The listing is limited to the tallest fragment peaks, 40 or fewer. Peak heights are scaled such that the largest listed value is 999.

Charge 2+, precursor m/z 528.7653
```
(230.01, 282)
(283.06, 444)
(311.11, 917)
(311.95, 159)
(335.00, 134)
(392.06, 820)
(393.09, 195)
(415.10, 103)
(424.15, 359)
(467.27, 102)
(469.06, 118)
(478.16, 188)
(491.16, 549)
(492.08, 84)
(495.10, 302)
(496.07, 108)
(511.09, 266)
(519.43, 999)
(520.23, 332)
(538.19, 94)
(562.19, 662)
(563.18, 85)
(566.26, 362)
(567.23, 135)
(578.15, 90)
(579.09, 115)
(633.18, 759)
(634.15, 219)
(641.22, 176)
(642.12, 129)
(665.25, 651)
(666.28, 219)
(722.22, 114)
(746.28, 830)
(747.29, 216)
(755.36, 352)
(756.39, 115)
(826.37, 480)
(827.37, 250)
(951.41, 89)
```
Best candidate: YFIAAVGC[+57.0215]R
Posterior probability: 99%
Runners-up: none close
Mods: carbamidomethylation on C8
Elemental formula: C48H73N13O12S
Calculated mass: 1055.5222 Da
Bonds covered: 6 of 8
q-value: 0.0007
Order taken from the database: Y1-F2, C8-R9
Fragment matches:
283.06  a2
311.11  b2
335.00  y2
392.06  y3
393.09  y3 13C
424.15  b3
491.16  y4
492.08  y4 13C
495.10  b4
496.07  b4 13C
519.43  precursor-H2O++
538.19  a5
562.19  y5
563.18  y5 13C
566.26  b5
567.23  b5 13C
633.18  y6
634.15  y6 13C
665.25  b6
666.28  b6 13C
722.22  b7
746.28  y7
747.29  y7 13C

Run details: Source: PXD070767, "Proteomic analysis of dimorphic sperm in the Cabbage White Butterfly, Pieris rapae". organism=Pieris rapae rapae. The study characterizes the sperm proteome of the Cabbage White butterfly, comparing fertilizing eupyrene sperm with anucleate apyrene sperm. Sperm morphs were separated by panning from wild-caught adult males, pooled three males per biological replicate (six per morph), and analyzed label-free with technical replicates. Sample details: health: wild-caught adult male. The proteins underwent trypsin digestion. Instrument and fragmentation method: Orbitrap Fusion Lumos, CID. Fragment tolerance: 0.5 m/z.